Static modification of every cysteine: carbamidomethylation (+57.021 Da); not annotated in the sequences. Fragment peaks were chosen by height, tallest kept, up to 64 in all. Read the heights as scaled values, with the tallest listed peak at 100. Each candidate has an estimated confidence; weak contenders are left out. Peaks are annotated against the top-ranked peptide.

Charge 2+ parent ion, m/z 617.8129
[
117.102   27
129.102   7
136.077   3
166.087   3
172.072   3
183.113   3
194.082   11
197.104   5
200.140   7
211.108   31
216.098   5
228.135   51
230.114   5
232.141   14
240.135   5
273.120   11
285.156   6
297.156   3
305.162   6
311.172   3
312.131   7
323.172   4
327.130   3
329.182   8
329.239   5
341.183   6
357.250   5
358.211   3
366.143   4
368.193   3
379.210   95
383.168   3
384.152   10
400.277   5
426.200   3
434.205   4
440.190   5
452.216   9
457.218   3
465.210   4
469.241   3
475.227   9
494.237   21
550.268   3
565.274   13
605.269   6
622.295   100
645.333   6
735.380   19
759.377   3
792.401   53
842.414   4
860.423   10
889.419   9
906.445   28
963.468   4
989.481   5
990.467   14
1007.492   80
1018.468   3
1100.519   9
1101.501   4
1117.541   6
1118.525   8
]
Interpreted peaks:
y1	166.087
y3	379.210
y4	494.237
y5	565.274
y6	622.295
y7	735.380
y7²⁺	368.193
y8	792.401
y9	906.445
y10	1007.492
b2	228.135
b3	329.182
y2-NH3	305.162
y6-NH3	605.269
y9-NH3	889.419
y10-H2O	989.481
y10-NH3	990.467
y11-H2O	1117.541
y11-NH3	1118.525
b2-NH3	211.108
b3-H2O	311.172
b4-NH3	426.200
a2	200.140
int. NG	172.072
int. TN	216.098
int. QT	230.114
int. TNG	273.120
int. NGI	285.156
Interpretation: VQTNGIGAN[Deamidated]GRF
Estimated probability: 0.99
Chemical formula: C52H83N17O18
Monoisotopic mass: 1233.6102 Da
Mass error: +0.8 ppm
Intensity explained: 73%
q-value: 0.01
Protein match: Histone H1.5 (hil-5, O01833)
Residues: 98-109
Protein's organism: Caenorhabditis elegans
Precursor neutral mass: 1233.611 Da
Residues whose order the peaks leave open: V1-Q2, G10-R11

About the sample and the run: This sample is of Caenorhabditis elegans origin. Sample conditions: strain: syp-4::ha(ie29); gfp::cosa-1(meIs8); genotype: HA-tagged SYP-4, GFP-tagged COSA-1; material: meiotic nuclei from germline; time: young adult (48 hours after L1); medium: peptone-enriched nematode growth medium with E. coli OP50; treatment: bait: anti-HA antibody (SYP-4::HA); extract: anti-HA immunoprecipitation, in-gel digestion. Protein cleavage by chymotrypsin.